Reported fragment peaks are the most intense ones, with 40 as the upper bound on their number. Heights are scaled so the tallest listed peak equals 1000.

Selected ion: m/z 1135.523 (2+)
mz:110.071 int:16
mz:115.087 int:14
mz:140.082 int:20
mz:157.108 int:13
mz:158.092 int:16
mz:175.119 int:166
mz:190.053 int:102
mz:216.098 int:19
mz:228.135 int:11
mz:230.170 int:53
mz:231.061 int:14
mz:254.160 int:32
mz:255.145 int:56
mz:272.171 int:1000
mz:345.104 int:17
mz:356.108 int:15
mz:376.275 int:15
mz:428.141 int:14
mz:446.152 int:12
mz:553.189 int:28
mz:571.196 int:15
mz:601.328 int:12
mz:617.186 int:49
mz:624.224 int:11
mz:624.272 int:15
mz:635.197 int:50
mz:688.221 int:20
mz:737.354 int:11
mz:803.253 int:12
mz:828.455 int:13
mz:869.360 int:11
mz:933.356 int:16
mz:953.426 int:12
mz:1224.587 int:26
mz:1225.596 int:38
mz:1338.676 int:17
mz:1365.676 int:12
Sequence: [+42.0106]-M[+15.9949]DDNTANIIGSHDNILTDPR - 0.90
PTMs: acetylation on the N-terminus and oxidation on M1; Formula: C92H148N28O37S; Matched intensity: 89%; From protein: 26S proteasome regulatory subunit p55, putative (PF3D7_1017900, Q8IJM0); Position in protein: 1-20; Observed mass: 2269.031 Da; Order taken from the database: D2-T5, A6-I8, G10-D13, N14-I15, L16-D18
Annotation:
mz:110.071 int:16 imm. H
mz:115.087 int:14 n/a
mz:140.082 int:20 n/a
mz:157.108 int:13 y1-H2O
mz:158.092 int:16 y1-NH3
mz:175.119 int:166 y1
mz:190.053 int:102 b1
mz:216.098 int:19 internal-NT
mz:228.135 int:11 internal-NI
mz:230.170 int:53 n/a
mz:231.061 int:14 internal-DD
mz:254.160 int:32 y2-H2O
mz:255.145 int:56 y2-NH3
mz:272.171 int:1000 y2
mz:345.104 int:17 internal-DDN
mz:356.108 int:15 b3-CH4SO
mz:376.275 int:15 n/a
mz:428.141 int:14 n/a
mz:446.152 int:12 internal-DDNT
mz:553.189 int:28 n/a
mz:571.196 int:15 b5-CH4SO
mz:601.328 int:12 y5
mz:617.186 int:49 b5-H2O
mz:624.224 int:11 n/a
mz:624.272 int:15 n/a
mz:635.197 int:50 b5
mz:688.221 int:20 b6-H2O
mz:737.354 int:11 n/a
mz:803.253 int:12 b7-NH3
mz:828.455 int:13 y7
mz:869.360 int:11 b8-CH4SO
mz:933.356 int:16 b8
mz:953.426 int:12 n/a
mz:1224.587 int:26 y11
mz:1225.596 int:38 y11 M+1
mz:1338.676 int:17 n/a
mz:1365.676 int:12 n/a

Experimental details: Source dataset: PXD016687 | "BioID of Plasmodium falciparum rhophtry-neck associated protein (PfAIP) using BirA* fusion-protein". The sample is from Plasmodium falciparum. Sample conditions: material: schizont-infected erythrocytes; genotype: PfAIP-2xFKBP-GFP with mCherry-FRB-BirA* ligase; extract: streptavidin enrichment of biotinylated proteins; method: TMT labelling, nanoLC-MS/MS Q Exactive Plus, positive DDA; mixed samples: rapalog-treated and untreated. Protease for the digest: trypsin.